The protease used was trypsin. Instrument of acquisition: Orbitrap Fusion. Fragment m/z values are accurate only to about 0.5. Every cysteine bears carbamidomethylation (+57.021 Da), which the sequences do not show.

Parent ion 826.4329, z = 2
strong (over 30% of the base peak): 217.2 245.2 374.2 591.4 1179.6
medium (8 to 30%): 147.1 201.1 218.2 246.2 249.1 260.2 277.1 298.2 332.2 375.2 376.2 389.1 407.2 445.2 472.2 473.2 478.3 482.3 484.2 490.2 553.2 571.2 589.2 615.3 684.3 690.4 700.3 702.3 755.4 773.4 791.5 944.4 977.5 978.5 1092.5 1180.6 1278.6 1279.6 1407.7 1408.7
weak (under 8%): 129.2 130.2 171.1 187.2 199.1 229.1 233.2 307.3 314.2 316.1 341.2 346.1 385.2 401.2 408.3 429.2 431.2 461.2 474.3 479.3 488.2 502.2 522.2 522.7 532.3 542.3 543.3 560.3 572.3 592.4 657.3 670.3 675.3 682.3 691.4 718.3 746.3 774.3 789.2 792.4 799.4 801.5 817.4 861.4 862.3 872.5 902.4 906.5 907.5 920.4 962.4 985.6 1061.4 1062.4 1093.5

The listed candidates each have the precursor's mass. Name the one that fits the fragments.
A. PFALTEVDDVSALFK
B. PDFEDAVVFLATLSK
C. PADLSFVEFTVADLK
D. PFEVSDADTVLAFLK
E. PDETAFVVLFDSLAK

D. b and y ions matched to peaks: 7 for A, 4 for B, 4 for C, 22 for D and 2 for E.

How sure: confident, 99%
Annotation:
a2 217.2
b3 374.2
b2 245.2
y11 1179.6
y5 591.4
y3 407.2
y4 478.3
y11 iso1 1180.6
y7 791.5
b4 473.2
y12 1278.6
b3 iso1 375.2
y2 260.2
y9 977.5
y13 1407.7
a4 445.2
y10 1092.5
y1 147.1
y13 iso1 1408.7
y6 690.4
y12 iso1 1279.6
y3-H2O 389.1
b9-H2O 944.4
y9 iso1 978.5
y8 906.5
y5 iso1 592.4
a3 346.1
a7 718.3
b4 iso1 474.3
b6 675.3
b8 861.4
b10 1061.4
y10 iso1 1093.5
b5 560.3
b9 962.4
b7 746.3
y4 iso1 479.3
parent-H2O^2 817.4
y8 iso1 907.5
y4-NH3 461.2
b6-H2O 657.3
b10 iso1 1062.4
y7 iso1 792.4
b8 iso1 862.3
a5 532.3
y6 iso1 691.4
b5-H2O 542.3
y3 iso1 408.3